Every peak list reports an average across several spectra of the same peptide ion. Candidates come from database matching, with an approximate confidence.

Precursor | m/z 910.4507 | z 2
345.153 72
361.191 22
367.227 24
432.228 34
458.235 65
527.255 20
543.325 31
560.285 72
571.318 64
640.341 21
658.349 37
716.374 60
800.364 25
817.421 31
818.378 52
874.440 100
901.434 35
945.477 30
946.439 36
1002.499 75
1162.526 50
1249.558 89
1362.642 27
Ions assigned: 361.191 y(2) | 432.228 y(3) | 560.285 y(5) | 716.374 y(7) | 817.421 y(8) | 874.440 y(9) | 945.477 y(10) | 1002.499 y(11) | 1162.526 y(12) | 1249.558 y(13) | 1362.642 y(14) | 345.153 b(3) | 458.235 b(4) | 571.318 b(5) | 658.349 b(6) | 818.378 b(7) | 946.439 b(9) | 640.341 b(6)-H2O | 800.364 b(7)-H2O | 543.325 a(5) | 901.434 precursor-H2O²⁺
Interpretation: LAC(cam)LLSC(cam)GAGTGVGAAWR (prob. 99%)
Molecular formula: C77H126N24O23S2; Calculated monoisotopic mass: 1818.8869 Da; Cleavages seen: 12 of 17; Residues the ladder does not order: L1-C3, G12-V13, G14-A15, W17-R18

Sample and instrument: Taxonomy: Zea mays. Frag. method: CID.